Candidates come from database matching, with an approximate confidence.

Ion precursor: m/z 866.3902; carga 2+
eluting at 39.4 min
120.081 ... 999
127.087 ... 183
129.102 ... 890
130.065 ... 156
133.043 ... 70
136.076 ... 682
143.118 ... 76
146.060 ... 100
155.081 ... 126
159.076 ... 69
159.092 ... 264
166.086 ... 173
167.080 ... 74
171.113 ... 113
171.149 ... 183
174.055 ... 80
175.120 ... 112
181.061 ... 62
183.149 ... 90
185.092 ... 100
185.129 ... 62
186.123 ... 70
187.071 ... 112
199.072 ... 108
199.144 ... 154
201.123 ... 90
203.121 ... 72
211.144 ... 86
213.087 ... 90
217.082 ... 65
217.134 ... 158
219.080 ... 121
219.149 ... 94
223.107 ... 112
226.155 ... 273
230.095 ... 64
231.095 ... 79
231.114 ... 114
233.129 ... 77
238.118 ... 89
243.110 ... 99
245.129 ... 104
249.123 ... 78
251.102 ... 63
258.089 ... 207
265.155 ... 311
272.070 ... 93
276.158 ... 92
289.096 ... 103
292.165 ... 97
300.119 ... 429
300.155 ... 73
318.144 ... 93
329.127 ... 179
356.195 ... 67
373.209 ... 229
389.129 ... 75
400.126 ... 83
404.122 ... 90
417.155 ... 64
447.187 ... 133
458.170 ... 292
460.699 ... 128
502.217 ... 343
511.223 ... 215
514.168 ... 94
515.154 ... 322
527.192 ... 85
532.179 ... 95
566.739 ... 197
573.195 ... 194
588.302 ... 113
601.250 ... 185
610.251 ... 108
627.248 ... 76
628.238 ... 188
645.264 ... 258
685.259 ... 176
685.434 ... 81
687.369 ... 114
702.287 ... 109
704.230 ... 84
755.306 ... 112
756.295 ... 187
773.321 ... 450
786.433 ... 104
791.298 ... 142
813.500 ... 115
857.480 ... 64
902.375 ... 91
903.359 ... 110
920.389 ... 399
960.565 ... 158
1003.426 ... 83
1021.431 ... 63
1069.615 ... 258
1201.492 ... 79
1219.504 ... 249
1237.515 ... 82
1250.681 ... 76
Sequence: QC[Carbamidomethyl]QDLGAFTESMVVF
Confidence: 99%
Modified residues: carbamidomethylation on C2
Precursor error: +0.8 ppm
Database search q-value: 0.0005
Source protein: Complement C3 (C3, P01024)
Residues: 1645-1659
Species: Homo sapiens
Observed mass: 1730.766 Da
Specificity: one end was not made by the enzyme
Residues whose order the peaks leave open: Q1-C2, E10-S11, M12-V13
Labelled peaks: 120.081 = imm F | 133.043 = imm C(cam) | 166.086 = y1 | 265.155 = y2 | 272.070 = b2-NH3 | 289.096 = b2 | 400.126 = b3-NH3 | 404.122 = int C[Carbamidomethyl]QD | 417.155 = b3 | 447.187 = int ESMV | 514.168 = b4-H2O | 515.154 = b4-NH3 | 532.179 = b4 | 627.248 = b5-H2O | 628.238 = b5-NH3 | 645.264 = b5 | 685.259 = b6-NH3 | 702.287 = b6 | 755.306 = b7-H2O | 756.295 = b7-NH3 | 773.321 = b7 | 902.375 = b8-H2O | 903.359 = b8-NH3 | 920.389 = b8 | 1003.426 = b9-H2O | 1021.431 = b9 | 1219.504 = b11-H2O | 1237.515 = b11

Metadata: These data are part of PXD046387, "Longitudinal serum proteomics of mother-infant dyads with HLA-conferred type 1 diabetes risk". The origin of the sample is Homo sapiens. Recorded for this sample: material: cord blood serum; clinical group: HLA-conferred type 1 diabetes risk; time: birth. Enzyme: trypsin. Acquisition: HCD on Q Exactive HF.